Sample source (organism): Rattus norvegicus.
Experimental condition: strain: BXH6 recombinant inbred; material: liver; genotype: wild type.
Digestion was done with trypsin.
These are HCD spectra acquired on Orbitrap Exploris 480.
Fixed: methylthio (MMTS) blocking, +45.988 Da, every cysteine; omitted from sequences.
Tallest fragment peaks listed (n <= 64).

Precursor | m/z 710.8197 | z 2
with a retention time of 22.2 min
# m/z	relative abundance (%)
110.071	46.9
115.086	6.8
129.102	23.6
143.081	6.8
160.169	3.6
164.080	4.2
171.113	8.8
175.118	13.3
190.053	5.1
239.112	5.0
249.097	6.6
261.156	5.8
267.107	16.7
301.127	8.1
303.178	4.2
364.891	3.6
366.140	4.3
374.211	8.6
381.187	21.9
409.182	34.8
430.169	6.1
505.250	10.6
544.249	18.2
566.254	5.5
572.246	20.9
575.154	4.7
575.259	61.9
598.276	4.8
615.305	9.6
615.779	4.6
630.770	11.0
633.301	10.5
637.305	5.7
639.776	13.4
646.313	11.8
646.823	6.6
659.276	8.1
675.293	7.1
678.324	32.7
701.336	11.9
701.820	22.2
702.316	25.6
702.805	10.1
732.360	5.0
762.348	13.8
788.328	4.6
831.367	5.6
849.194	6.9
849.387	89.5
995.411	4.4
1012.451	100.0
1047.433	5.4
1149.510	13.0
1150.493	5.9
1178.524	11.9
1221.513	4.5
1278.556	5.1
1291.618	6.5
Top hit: AAEHYSEQMAQR, probability 0.99
Chemical formula: C58H89N19O21S | Error: +3.3 ppm | Matched intensity: 75% | Backbone bonds with an ion: 11 of 11 | Protein match: RCG28487 (Gbp7, A6HW64) | Location: 330-341 | Protein's organism: Rattus norvegicus | Observed mass: 1419.625 Da
Identified fragments:
175.118: y(1)
303.178: y(2)
374.211: y(3)
505.250: y(4)
762.348: y(6)
849.387: y(7)
1012.451: y(8)
1149.510: y(9)
575.259: y(9)^2+
1278.556: y(10)
639.776: y(10)^2+
675.293: y(11)^2+
143.081: b(2)
409.182: b(4)
572.246: b(5)
659.276: b(6)
788.328: b(7)
1047.433: b(9)
831.367: y(7)-18
995.411: y(8)-17
566.254: y(9)-18^2+
630.770: y(10)-18^2+
115.086: a(2)
381.187: a(4)
544.249: a(5)
701.820: p-18^2+
702.316: p-17^2+
239.112: internal EH-28
249.097: internal EH-18
267.107: internal EH
301.127: internal HY
430.169: internal EHY
110.071: Imm-H